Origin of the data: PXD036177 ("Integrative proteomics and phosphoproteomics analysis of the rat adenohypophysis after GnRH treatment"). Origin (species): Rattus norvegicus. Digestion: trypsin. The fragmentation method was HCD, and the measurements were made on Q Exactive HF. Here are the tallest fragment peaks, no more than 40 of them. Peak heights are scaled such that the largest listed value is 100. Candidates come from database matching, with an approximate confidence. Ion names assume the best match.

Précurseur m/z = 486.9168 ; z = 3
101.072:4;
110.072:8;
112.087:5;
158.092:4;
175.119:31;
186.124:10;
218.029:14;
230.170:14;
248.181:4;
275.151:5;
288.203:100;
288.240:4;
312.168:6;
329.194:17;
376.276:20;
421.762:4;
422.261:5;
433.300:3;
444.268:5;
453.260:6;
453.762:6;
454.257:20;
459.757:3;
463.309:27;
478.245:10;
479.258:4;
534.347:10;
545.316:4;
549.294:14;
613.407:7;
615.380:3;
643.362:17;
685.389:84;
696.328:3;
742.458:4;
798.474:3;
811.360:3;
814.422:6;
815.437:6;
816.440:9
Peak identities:
376.28	y1+ +K(tmt)
463.31	y2+ +S
534.35	y3+ +A
549.29	b3+ +(tmt)-M(ox)TA
696.33	b4+ +M(ox)
811.36	b5+ +D
230.17	cleaved tag
Candidate: (tmt)-M(ox)TAM(ox)DNASK(tmt), probability 99%
PTMs: a TMT 6/10/11-plex tag on the N-terminus, oxidation on M1, oxidation on M4 and a TMT 6/10/11-plex tag on K9
Elemental formula: C53[13C]8H105N13[15N]2O21S2
Precursor error: +1.8 ppm
Backbone bonds with an ion: 6 of 8
Precursor neutral mass: 1457.729 Da
Residues whose order the peaks leave open: M1-A3